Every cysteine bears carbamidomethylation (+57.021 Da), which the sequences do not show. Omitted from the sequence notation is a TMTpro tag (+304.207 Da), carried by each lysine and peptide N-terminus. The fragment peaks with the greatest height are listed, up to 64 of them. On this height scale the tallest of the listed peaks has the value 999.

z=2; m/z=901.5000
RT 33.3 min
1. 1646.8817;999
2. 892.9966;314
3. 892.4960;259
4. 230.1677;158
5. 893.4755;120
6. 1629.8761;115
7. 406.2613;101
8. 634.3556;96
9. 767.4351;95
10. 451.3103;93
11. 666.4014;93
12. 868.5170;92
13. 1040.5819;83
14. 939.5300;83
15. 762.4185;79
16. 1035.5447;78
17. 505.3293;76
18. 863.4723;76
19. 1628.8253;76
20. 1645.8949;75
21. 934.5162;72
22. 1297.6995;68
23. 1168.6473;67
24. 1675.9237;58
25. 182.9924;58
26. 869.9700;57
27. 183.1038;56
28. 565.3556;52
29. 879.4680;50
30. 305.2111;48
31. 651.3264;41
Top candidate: TVEQTATTTNK (near certain, 99%)
PTMs: only the fixed ones
Chemical formula: C64[13C]14H134N16[15N]4O27
Precursor mass error: -12.4 ppm
Backbone bonds with an ion: 10 of 10
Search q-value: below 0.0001
Protein: U2 small nuclear ribonucleoprotein B'' (SNRPB2, P08579)
Location: 112-122
Measured neutral mass: 1800.985 Da
Residues whose order the peaks leave open: none
Annotation:
305.2111	cleaved tag
406.2613	b1+
451.3103	y1+
505.3293	b2+
565.3556	y2+
634.3556	b3+
666.4014	y3+
762.4185	b4+
863.4723	b5+
868.5170	y5+
892.4960	parent-H2O++
892.9966	parent-NH3++
934.5162	b6+
939.5300	y6+
1035.5447	b7+
1040.5819	y7+
1168.6473	y8+
1297.6995	y9+

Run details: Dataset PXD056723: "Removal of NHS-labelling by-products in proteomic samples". Species in the dataset: Homo sapiens and Bos taurus. Experimental condition: strain: Expi293; material: cell line tryptic peptides; treatment: Tris quench. The proteins had been digested by trypsin. Tandem mass spectra were obtained on Orbitrap Ascend by means of HCD fragmentation.